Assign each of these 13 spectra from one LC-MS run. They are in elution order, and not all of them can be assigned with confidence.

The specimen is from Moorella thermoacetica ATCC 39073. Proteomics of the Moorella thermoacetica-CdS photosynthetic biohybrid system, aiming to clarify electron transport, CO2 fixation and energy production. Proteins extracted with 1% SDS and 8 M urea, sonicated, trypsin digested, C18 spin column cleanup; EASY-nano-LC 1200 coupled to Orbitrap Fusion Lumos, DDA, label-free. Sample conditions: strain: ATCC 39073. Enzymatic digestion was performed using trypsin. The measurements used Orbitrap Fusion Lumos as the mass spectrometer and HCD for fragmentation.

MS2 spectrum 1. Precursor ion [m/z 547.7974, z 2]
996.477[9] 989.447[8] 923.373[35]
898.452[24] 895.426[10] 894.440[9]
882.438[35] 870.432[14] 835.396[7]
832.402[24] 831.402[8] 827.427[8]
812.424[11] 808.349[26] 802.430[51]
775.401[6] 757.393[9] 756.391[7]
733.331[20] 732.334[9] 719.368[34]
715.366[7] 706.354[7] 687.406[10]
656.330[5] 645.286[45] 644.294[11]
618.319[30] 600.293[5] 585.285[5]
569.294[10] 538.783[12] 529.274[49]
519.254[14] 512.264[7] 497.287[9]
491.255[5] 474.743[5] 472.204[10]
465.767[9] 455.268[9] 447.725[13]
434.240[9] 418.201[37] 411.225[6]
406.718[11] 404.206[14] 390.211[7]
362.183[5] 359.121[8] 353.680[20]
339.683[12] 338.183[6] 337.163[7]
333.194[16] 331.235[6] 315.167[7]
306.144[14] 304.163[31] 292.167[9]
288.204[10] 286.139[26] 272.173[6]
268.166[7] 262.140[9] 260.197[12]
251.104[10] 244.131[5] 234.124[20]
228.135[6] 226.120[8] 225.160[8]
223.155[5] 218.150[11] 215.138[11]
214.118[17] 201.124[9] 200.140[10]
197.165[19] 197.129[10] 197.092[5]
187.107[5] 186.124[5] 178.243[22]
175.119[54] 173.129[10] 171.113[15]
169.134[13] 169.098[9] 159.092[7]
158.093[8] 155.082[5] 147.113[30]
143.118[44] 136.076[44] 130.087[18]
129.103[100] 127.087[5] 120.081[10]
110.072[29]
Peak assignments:
- y1, 175.119
- y9, 898.452
- a2, 169.134
- prec-H2O^2, 538.783
- b2, 197.129
- y5, 497.287
- y1-NH3, 158.093
- y8, 827.427
- b3, 268.166
- y7, 756.391
- y2, 272.173
Likeliest peptide: PVAAMQPGAPR [doubtful, 35%]

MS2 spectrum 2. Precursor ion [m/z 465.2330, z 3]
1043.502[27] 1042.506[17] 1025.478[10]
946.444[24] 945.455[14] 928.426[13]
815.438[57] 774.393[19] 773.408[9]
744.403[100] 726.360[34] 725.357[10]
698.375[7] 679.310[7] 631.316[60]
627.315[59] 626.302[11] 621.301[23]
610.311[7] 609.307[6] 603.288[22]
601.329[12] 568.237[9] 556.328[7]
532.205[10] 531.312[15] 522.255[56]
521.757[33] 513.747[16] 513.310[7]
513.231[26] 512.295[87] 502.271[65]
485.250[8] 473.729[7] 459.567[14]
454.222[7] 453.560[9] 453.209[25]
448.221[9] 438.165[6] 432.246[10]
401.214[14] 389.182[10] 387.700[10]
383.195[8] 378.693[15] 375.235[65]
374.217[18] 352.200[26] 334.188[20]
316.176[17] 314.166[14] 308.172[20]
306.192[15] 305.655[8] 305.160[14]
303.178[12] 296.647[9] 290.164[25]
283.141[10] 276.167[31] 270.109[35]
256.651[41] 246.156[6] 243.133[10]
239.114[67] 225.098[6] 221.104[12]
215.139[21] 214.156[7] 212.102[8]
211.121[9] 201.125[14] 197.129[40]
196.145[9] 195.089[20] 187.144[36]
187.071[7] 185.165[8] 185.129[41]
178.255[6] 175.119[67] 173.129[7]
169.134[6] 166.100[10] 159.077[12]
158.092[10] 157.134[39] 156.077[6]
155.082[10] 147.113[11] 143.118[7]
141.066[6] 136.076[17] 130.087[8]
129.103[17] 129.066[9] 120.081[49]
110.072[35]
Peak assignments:
- y4, 512.295
- b2, 239.114
- y1, 175.119
- y3, 375.235
- immonium F, 120.081
- y4^2, 256.651
- int PGD, 270.109
- immonium H, 110.072
- y9^2, 521.757
- y2, 276.167
- b3, 352.200
- b6, 621.301
- b6-H2O, 603.288
- b3-H2O, 334.188
- y9, 1042.506
- y6-NH3^2, 378.693
- y8, 945.455
- y5-NH3^2, 305.160
- prec-NH3^3, 459.567
- y8-NH3, 928.426
- b2-H2O, 221.104
- y9-NH3, 1025.478
- y1-NH3, 158.092
- a2, 211.121
- y6, 773.408
- int IPGD, 383.195
- y5-NH3, 609.307
Likeliest peptide: HTIPGDFNHVTR [fairly confident, 90%]
Bonds covered: 8 of 11

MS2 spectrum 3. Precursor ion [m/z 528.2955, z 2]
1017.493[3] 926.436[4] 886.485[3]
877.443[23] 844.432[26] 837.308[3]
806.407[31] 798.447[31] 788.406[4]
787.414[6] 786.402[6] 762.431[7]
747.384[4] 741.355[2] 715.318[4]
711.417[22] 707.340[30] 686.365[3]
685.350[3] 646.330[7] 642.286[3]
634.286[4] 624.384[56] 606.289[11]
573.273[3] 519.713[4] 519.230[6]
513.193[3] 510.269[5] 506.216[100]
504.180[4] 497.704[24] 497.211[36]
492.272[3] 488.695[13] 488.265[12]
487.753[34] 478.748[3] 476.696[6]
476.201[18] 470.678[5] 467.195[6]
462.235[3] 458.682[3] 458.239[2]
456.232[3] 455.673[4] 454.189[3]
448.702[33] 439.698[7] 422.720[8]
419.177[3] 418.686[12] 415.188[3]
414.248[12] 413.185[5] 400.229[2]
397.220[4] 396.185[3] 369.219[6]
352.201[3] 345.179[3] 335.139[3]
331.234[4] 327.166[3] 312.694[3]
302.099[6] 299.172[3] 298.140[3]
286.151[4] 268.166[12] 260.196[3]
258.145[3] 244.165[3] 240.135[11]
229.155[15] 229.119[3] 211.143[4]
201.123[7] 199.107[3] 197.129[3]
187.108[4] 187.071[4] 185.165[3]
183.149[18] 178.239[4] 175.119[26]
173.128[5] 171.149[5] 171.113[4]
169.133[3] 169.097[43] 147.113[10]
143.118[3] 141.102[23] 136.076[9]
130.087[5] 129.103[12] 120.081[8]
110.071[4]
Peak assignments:
- y6, 624.384
- y8, 798.447
- y1, 175.119
- y7, 711.417
- y4, 414.248
- b3-H2O, 240.135
- y4-NH3, 397.220
- y6^2, 312.694
- b4-H2O, 327.166
- b3, 258.145
- b4, 345.179
Likeliest peptide: GSLSSPLPAAR [confident, 99%]
Bonds covered: 5 of 10
Protein match: Xylose isomerase (Moth_2026, Q2RGW7)
Position in protein: 114-124
Cleavage: one end was not made by the enzyme

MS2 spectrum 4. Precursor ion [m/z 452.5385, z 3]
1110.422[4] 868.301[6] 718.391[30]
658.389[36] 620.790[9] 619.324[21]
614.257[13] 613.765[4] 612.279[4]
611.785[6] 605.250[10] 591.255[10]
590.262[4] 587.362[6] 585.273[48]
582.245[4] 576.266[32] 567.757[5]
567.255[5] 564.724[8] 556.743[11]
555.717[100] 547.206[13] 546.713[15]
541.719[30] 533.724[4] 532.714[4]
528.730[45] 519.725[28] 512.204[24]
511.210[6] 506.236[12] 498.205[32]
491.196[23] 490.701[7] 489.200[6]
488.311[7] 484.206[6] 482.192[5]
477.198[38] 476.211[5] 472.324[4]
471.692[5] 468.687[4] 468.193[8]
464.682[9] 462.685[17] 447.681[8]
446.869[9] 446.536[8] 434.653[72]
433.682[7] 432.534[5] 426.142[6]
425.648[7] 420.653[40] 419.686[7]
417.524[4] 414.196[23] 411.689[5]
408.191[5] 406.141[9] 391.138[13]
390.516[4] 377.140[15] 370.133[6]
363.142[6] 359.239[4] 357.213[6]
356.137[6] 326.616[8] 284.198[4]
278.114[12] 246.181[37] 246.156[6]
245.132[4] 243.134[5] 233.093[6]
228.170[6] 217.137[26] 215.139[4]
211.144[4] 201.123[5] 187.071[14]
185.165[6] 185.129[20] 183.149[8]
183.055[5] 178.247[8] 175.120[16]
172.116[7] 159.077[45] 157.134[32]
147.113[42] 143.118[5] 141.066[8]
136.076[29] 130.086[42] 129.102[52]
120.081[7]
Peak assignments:
- y1-H2O, 129.102
- y10^2, 585.273
- a2, 159.077
- y9^2, 528.730
- y1, 147.113
- y1-NH3, 130.086
- y2, 246.181
- y10-H2O^2, 576.266
- y9-H2O^2, 519.725
- y11^3, 414.196
- b2, 187.071
- y11^2, 620.790
- prec-H2O^3 isotope, 446.869
- prec-H2O^3, 446.536
- y4, 488.311
- y2-H2O, 228.170
- y3-H2O, 357.213
- y11-H2O^2, 611.785
- b8, 868.301
- y8-H2O^2, 476.211
- y10^3, 390.516
- y11-NH3^2, 612.279
- b10, 1110.422
Likeliest peptide: DALSEGQEIEVK and a calcium ion in place of two protons (+37.947 Da), position not fixed by the fragments [fairly confident, 90%]

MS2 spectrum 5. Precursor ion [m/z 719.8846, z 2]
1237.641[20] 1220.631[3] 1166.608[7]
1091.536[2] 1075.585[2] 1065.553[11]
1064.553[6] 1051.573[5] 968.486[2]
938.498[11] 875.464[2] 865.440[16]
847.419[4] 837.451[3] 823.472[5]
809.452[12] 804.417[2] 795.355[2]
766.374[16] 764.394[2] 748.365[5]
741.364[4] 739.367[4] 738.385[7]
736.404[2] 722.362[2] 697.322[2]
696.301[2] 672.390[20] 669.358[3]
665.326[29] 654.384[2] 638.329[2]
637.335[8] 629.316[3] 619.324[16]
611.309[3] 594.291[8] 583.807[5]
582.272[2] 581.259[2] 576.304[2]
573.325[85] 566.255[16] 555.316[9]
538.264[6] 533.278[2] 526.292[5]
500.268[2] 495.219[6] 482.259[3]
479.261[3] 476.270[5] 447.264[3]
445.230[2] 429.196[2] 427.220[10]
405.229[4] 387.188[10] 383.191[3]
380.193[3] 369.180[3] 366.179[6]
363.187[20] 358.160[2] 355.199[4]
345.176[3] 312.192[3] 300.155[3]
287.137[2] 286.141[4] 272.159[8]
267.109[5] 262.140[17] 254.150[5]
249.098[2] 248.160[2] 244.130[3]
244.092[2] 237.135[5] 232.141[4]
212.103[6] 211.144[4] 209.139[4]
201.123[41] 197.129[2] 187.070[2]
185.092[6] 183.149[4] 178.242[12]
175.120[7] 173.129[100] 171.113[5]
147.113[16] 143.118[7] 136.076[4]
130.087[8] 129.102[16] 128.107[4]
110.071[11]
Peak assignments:
- a2, 173.129
- y5, 573.325
- b2, 201.123
- y3, 363.187
- y6, 672.390
- y11, 1237.641
- y2, 262.140
- y1-H2O, 129.102
- y11^2, 619.324
- y1, 147.113
- b8, 865.440
- b7, 766.374
- y7, 809.452
- immonium H, 110.071
- y8, 938.498
- b4, 387.188
- int PLTD, 427.220
- y5-H2O, 555.316
- y1-NH3, 130.087
- b3, 272.159
- int VA-CO, 143.118
- y10, 1166.608
- int DLEH, 495.219
- int EHV, 366.179
- y4, 476.270
- int EH, 267.109
- y9^2, 526.292
- b3-H2O, 254.150
- int VA, 171.113
- b7-H2O, 748.365
- y10^2, 583.807
- int HV, 237.135
- y9, 1051.573
- int PL, 211.144
- y7^2, 405.229
- int PL-CO, 183.149
- int VAD, 286.141
- int HV-CO, 209.139
- int ADL, 300.155
- int PLT, 312.192
- int LEH, 380.193
- y3-H2O, 345.176
- int LEHV, 479.261
- y2-H2O, 244.130
- b6, 629.316
- b6-H2O, 611.309
- b5-H2O, 482.259
- a8, 837.451
- b4-H2O, 369.180
- b5, 500.268
- int AD, 187.070
- int VP, 197.129
- int EH-H2O, 249.098
- int DLE, 358.160
- b10, 1075.585
- int ADLE, 429.196
- y6-H2O, 654.384
Likeliest peptide: TVADLEHVPLTDK as its M+1 isotope [confident, 99%]
Bonds covered: 11 of 12

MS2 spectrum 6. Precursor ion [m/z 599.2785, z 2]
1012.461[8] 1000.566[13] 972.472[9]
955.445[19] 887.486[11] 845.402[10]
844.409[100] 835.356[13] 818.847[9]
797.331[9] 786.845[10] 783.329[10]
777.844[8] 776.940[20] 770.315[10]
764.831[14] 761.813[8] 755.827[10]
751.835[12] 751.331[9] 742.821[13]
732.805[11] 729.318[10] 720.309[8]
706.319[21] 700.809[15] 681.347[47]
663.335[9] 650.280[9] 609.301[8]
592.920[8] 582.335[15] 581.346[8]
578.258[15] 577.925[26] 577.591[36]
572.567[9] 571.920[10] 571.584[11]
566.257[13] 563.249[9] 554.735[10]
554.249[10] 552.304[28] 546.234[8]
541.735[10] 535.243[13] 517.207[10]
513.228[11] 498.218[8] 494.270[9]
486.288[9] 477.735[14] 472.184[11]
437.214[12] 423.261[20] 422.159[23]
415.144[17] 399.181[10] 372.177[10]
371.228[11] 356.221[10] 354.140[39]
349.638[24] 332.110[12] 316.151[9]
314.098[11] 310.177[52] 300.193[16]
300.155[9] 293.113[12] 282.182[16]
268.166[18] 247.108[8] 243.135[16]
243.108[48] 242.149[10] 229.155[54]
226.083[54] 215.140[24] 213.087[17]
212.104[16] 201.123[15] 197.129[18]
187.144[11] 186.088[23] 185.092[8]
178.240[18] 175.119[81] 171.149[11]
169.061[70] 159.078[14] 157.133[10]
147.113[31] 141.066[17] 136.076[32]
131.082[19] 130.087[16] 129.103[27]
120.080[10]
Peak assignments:
- y6, 844.409
- b2, 169.061
- b3, 226.083
- y2, 310.177
- y5, 681.347
- b4, 354.140
- immonium Y, 136.076
- y1, 147.113
- y4, 552.304
- y1-H2O, 129.103
- int YEE, 422.159
- y3, 423.261
- y7-NH3, 955.445
- a2, 141.066
- y1-NH3, 130.087
- y7-H2O^2, 477.735
- int YEEL, 535.243
- int EEL, 372.177
- b5, 517.207
- y5-H2O, 663.335
- y7, 972.472
- y8-NH3, 1012.461
Likeliest peptide: AN(-nh3)GQYEELYK [tentative, 40%] or ANGQ(-nh3)YEELYK [doubtful, 35%]
The site of the modification is ambiguous.

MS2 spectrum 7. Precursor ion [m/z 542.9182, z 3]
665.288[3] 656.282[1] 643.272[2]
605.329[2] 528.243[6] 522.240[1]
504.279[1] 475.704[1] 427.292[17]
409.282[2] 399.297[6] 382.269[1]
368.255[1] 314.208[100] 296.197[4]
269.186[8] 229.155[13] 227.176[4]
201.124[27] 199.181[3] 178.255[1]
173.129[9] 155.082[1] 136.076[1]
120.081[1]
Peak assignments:
- y11^2, 665.288
- y5, 605.329
- y4, 504.279
- y11-H2O^2, 656.282
Likeliest peptide: TPVPEMESLTELSR with a calcium ion in place of two protons (+37.947 Da) (unlocalised) [tentative, 40%]

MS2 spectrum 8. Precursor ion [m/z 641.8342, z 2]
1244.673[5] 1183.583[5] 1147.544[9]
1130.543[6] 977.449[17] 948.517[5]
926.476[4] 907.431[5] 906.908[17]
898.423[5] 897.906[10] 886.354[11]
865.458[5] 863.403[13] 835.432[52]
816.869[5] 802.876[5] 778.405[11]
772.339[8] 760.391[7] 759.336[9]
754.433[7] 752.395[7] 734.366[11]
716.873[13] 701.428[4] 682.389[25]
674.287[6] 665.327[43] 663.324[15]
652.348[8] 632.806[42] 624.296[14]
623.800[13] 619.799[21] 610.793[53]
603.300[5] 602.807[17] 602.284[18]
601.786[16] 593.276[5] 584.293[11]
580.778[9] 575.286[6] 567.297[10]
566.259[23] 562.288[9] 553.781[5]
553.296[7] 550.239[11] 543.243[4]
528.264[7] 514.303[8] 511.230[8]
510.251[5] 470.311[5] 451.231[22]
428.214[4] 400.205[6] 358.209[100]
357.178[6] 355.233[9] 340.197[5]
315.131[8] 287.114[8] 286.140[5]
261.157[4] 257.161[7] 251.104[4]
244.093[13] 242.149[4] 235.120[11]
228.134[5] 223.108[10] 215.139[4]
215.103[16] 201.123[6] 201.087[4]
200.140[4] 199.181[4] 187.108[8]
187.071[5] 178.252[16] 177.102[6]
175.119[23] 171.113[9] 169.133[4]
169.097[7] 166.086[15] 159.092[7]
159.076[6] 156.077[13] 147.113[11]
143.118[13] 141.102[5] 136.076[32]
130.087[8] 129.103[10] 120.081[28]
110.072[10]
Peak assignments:
- b2, 215.103
- b6-H2O, 624.296
- y1, 156.077
- immonium H, 110.072
- a2, 187.108
- y4-NH3, 511.230
- y2, 287.114
- y4, 528.264
- y6, 754.433
- y3, 400.205
- y10, 1183.583
- b3, 286.140
- b8-H2O, 865.458
- y4-H2O, 510.251
Likeliest peptide: VDADQLIQLMH [fairly confident, 90%]
Bonds covered: 8 of 10
Cleavage: one end was not made by the enzyme

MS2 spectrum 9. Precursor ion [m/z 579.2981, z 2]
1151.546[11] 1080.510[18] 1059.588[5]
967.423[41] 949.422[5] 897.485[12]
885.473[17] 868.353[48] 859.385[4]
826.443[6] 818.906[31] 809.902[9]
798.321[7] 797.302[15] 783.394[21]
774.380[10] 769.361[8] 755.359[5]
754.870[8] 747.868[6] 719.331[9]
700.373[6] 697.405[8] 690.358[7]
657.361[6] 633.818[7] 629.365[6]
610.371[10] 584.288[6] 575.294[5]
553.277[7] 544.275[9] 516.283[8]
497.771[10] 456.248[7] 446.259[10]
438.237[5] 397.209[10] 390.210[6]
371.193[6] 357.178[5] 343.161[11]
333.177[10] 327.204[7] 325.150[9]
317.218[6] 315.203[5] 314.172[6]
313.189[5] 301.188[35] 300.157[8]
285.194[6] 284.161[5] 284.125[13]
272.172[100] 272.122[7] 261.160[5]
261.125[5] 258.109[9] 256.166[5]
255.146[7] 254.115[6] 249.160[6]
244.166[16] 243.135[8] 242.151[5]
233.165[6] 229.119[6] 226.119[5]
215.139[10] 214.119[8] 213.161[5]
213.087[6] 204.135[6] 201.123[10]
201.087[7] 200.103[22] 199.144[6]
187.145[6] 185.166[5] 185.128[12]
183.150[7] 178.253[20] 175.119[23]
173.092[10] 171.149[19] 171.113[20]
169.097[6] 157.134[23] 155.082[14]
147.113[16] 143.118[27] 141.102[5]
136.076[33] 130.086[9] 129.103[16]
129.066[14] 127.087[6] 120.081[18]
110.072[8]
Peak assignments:
- y2, 272.172
- immonium Y, 136.076
- y1, 175.119
- y9, 897.485
- y6, 610.371
- y10^2, 497.771
- y7, 697.405
- y2-NH3, 255.146
- y8, 826.443
- b2, 261.125
Likeliest peptide: YPAESPVAAPR [fairly confident, 90%]
Bonds covered: 7 of 10
Cleavage: one end was not made by the enzyme

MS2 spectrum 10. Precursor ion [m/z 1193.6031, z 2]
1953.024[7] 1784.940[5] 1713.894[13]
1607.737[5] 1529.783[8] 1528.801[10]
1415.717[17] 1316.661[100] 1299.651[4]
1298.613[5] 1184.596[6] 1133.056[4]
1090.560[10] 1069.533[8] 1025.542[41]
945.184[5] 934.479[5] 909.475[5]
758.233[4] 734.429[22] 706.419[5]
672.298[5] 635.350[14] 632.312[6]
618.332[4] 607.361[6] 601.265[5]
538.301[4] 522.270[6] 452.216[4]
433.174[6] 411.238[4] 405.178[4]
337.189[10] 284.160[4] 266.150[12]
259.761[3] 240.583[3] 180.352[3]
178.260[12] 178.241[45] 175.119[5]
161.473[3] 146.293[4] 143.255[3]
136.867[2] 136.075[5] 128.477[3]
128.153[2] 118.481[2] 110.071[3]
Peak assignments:
- y12, 1316.661
- y20^2, 1025.542
- y13, 1415.717
- y16, 1713.894
- int PPA, 266.150
- y10, 1090.560
- int PPAA, 337.189
- y14, 1528.801
- b11, 1069.533
- y19, 1953.024
- prec-NH3^2, 1184.596
- int PPAAGQ, 522.270
- b4, 433.174
- y8, 934.479
- y17, 1784.940
- b7, 672.298
- y1, 175.119
- b6, 601.265
- immonium Y, 136.075
- y12-NH3, 1299.651
- a4, 405.178
- int PAAGQL, 538.301
Likeliest peptide: N(deam)GYPPAAGQLVPEGVSWQASVTR as its M+1 isotope [fairly confident, 90%]
Bonds covered: 10 of 22

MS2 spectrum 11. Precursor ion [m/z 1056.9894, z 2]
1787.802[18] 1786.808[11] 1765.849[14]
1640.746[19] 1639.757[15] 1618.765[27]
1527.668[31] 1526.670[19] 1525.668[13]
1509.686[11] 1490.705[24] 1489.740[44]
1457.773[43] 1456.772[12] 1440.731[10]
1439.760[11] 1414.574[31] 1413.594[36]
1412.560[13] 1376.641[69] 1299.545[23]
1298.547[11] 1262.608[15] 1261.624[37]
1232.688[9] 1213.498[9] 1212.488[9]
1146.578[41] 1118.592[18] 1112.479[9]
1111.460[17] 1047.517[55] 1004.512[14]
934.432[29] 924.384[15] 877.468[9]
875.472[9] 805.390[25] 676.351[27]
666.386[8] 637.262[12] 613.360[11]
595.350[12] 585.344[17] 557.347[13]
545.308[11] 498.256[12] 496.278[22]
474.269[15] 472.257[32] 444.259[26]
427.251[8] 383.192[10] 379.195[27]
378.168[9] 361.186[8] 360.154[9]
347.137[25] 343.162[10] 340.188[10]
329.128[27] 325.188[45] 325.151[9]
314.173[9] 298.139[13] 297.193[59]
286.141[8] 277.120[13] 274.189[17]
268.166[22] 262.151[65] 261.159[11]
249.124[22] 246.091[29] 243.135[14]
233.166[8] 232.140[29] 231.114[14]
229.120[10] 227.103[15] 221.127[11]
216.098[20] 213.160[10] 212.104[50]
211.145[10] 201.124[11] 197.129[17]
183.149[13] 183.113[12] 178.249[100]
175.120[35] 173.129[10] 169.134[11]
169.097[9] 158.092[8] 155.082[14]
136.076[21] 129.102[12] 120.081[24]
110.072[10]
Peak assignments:
- y12, 1376.641
- y9, 1047.517
- y13, 1489.740
- y10, 1146.578
- y11, 1261.624
- y1, 175.120
- y2, 232.140
- y8, 934.432
- b2, 246.091
- y6, 676.351
- b3-H2O, 329.128
- y14, 1618.765
- y7, 805.390
- b3, 347.137
- immonium F, 120.081
- y4, 474.269
- y15, 1765.849
- y5, 545.308
- int TFE, 378.168
- int ALE, 314.173
- int TFE-H2O, 360.154
- y1-NH3, 158.092
- y3, 361.186
Likeliest peptide: MNTFEIDDVLEEMALEGR as its M+1 isotope [confident, 99%]
Bonds covered: 16 of 17
Protein match: Uncharacterized protein (MOOR_16020, A0A1J5JPN4)
Position in protein: 1-18

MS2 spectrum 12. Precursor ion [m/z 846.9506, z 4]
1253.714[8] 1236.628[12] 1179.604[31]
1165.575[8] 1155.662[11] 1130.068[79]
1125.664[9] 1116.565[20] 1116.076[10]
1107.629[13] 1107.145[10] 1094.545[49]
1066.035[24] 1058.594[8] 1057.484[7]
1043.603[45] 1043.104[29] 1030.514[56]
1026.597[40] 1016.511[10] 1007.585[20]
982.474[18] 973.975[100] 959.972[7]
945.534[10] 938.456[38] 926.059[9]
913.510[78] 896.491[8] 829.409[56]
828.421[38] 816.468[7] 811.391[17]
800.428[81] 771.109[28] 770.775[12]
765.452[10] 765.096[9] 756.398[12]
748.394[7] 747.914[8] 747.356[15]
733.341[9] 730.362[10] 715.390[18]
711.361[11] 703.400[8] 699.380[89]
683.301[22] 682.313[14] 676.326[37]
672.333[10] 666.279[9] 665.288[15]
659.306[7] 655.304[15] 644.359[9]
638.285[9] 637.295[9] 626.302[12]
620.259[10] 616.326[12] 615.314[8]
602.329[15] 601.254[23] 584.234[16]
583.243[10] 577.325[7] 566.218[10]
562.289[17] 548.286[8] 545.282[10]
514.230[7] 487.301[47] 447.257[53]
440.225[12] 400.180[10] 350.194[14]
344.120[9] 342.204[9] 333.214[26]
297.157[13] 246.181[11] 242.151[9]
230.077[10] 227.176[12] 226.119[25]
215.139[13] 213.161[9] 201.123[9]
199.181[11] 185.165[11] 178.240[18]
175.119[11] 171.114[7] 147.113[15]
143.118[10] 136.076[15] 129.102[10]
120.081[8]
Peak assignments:
- b18^2, 973.975
- y7, 699.380
- y8, 800.428
- b22^2, 1130.068
- y9, 913.510
- b19^2, 1030.514
- b21^2, 1094.545
- y5, 487.301
- y10, 1026.597
- b17^2, 938.456
- b23^2, 1179.604
- b20^2, 1066.035
- b9, 982.474
- y6, 602.329
- y7^2, 350.194
- int IT, 215.139
- b5, 626.302
- int LL, 227.176
- b4, 440.225
- int VL-CO, 185.165
- y1, 175.119
- int LL-CO, 199.181
- int VA-CO, 143.118
- int VL, 213.161
- int LS, 201.123
- y11, 1125.664
- int VAA, 242.151
- int DLL, 342.204
- y13, 1253.714
- b10^2, 548.286
- y9-NH3, 896.491
- int VA, 171.114
Likeliest peptide: ARPDWVAADLLSQAEHDALAGAVLITPDAGLAR as its M+1 isotope [confident, 99%]
Bonds covered: 17 of 32

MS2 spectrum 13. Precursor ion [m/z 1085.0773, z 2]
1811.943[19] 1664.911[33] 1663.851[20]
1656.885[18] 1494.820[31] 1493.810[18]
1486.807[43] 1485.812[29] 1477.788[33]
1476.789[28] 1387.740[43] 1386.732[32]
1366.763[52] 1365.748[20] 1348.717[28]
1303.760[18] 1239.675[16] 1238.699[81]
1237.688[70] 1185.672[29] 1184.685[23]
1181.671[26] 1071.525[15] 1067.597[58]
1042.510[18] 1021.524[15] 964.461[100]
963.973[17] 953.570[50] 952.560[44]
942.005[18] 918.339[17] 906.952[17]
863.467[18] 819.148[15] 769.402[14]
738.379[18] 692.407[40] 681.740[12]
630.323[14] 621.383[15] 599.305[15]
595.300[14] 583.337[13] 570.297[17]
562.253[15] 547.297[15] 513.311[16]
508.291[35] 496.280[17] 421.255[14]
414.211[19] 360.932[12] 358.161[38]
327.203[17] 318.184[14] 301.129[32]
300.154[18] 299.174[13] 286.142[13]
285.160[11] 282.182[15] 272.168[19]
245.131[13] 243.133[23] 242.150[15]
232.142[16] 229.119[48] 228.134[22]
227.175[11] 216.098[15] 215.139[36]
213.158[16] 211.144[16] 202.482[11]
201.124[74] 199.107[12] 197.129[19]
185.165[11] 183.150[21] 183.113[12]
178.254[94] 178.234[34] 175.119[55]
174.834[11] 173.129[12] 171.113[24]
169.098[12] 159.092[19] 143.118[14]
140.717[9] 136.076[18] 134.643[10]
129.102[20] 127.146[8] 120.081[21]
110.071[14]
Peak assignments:
- y11 isotope, 1238.699
- a2, 201.124
- y11, 1237.688
- y9, 1067.597
- y1, 175.119
- y8 isotope, 953.570
- b2, 229.119
- y8, 952.560
- y6, 692.407
- b3, 358.161
- y4, 508.291
- y13-NH3 isotope, 1477.788
- y13 isotope, 1494.820
- y12-NH3, 1348.717
- y13-NH3, 1476.789
- immonium F, 120.081
- y12, 1365.748
- y13, 1493.810
- b5, 562.253
- y3, 421.255
- int GID, 286.142
- int GLQ, 299.174
Likeliest peptide: DLEFGLQQGIDFIALSFVR as its M+1 isotope [confident, 99%]
Bonds covered: 12 of 18